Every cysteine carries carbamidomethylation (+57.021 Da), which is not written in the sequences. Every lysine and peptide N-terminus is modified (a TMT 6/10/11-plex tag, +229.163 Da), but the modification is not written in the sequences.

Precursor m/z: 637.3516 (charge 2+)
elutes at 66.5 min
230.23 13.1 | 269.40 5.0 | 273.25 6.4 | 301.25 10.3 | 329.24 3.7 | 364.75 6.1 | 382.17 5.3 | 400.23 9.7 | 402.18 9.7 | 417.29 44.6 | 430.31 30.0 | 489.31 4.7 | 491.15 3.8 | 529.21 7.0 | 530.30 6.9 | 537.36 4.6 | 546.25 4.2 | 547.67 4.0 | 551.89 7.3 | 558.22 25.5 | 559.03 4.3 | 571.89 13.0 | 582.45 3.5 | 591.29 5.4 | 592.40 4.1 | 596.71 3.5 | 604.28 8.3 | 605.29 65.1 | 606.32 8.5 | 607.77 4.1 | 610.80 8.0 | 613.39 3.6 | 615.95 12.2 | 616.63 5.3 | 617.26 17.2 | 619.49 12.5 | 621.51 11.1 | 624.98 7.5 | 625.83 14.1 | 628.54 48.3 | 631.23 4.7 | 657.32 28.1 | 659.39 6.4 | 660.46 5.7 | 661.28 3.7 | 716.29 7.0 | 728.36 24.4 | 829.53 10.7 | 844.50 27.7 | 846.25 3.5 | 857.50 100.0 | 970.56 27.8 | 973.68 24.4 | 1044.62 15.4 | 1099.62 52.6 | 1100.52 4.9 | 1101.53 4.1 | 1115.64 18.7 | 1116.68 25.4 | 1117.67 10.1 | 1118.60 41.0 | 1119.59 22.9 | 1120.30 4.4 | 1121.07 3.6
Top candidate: AEQVAELER [almost certain, 99%]
Mods: only the fixed ones
Theoretical neutral mass: 1272.6877 Da
Precursor mass error: +0.8 ppm
Share of listed intensity explained: 55%
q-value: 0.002
Protein's organism: Paratrimastix pyriformis
Order not fixed by the main ion series: none
Peak annotations:
273.25: a1
301.25: b1
400.23: y3-NH3
402.18: a2
417.29: y3
430.31: b2
529.21: y4-NH3
546.25: y4
558.22: b3
559.03: b3 M+1
617.26: y5
628.54: precursor-H2O++
657.32: b4
728.36: b5
829.53: a6
844.50: y7
857.50: b6
970.56: b7
973.68: y8
1099.62: b8
1100.52: b8 M+1

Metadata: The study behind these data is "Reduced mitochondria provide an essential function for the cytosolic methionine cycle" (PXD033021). Taxon: Paratrimastix pyriformis. The digestion used trypsin. Note that the data were acquired on Orbitrap Fusion with CID fragmentation. Low-resolution MS/MS; allow 0.5 m/z on fragment masses.